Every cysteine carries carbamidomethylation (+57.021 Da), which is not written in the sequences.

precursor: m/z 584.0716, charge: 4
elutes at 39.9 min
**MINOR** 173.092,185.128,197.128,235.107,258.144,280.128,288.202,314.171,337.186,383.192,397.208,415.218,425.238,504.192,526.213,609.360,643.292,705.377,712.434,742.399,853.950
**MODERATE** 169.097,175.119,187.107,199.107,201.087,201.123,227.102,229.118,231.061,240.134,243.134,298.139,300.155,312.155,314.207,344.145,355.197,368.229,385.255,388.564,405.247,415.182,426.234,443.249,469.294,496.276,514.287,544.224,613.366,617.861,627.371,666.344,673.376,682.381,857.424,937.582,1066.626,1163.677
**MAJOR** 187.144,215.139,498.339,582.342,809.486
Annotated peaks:
mz,ion
809.486,y7
498.339,y4
187.144,a2
582.342,y10++
215.139,b2
227.102,int PE
355.197,int PEK
617.861,y11++
385.255,y3
229.118,int VE
469.294,y8++
201.123,int VE-CO
240.134,int EK-H2O
857.424,b8
199.107,int PE-CO
682.381,y12++
514.287,b5
300.155,int VEA
175.119,y1
1163.677,y10
613.366,y5
937.582,y8
388.564,y10+++
344.145,int LDD
298.139,int EAP
314.207,b3
443.249,b4
673.376,y12-H2O++
627.371,b6
666.344,int PEKPVD
496.276,b5-H2O
368.229,y3-NH3
243.134,int LE
405.247,y7++
415.182,int ALDD
201.087,int EA
426.234,int APEK
231.061,int DD
1066.626,y9
169.097,int AP
312.155,int PVD
173.092,int EA-CO
609.360,b6-H2O
425.238,b4-H2O
712.434,y6
853.950,y15++
197.128,b2-H2O
288.202,y2
280.128,int EAP-H2O
314.171,int EAL
742.399,b7
258.144,int EK
185.128,int AL
337.186,int PEK-H2O
Proposed peptide: TLVEALDDLEAPEKPVDLPLR
Assignment confidence: near certain
Calculated monoisotopic mass: 2332.2526 Da
Mass error: +2.0 ppm
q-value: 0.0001
Protein match: Elongation factor 1-alpha (tuf, O27132)
Location: 196-216
Taxon: Methanothermobacter thermautotrophicus

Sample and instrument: Sample details: organism: SEM1b microbial consortium (Ruminiclostridium thermocellum, Coprothermobacter proteolyticus, Methanothermobacter thermautotrophicus and others); material: cells from culture; medium: spruce cellulose medium; time: 18 h. The proteins were cleaved with trypsin. Fragment spectra were generated by HCD and measured on Q Exactive.